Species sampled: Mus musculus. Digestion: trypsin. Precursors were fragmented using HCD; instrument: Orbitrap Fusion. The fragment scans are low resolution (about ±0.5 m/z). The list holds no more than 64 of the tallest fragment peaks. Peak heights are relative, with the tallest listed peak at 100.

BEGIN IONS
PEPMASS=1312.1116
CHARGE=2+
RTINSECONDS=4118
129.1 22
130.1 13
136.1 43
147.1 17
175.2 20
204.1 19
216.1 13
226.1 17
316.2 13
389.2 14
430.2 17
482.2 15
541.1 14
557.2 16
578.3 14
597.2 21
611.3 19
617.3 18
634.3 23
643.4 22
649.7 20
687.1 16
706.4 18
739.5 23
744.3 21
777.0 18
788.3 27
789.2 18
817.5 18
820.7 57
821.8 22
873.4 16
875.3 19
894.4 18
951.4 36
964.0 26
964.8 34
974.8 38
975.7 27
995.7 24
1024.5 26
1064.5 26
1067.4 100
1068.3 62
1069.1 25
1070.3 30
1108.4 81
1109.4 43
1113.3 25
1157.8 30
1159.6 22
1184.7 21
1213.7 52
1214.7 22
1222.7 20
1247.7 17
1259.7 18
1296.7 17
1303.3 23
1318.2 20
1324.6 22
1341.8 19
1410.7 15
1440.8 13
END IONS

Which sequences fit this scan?
FTGTNIAPDEHVQPQLMFDYDGK
Estimated confidence: 0.99

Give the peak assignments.
y1-18	129.1
Imm-Y	136.1
y1	147.1
y2	204.1
b4-18	389.2
y4	482.2
y5	597.2
b6-17	617.3
b6	634.3
y6	744.3
y7	875.3
y17^2+	995.7
y20^2+	1159.6
y10	1213.7
y10 13C	1214.7
precursor-18^2+	1303.3
y11-17	1324.6
y11	1341.8
b13	1410.7
y12	1440.8

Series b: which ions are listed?
b6 and b13.

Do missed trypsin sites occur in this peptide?
No.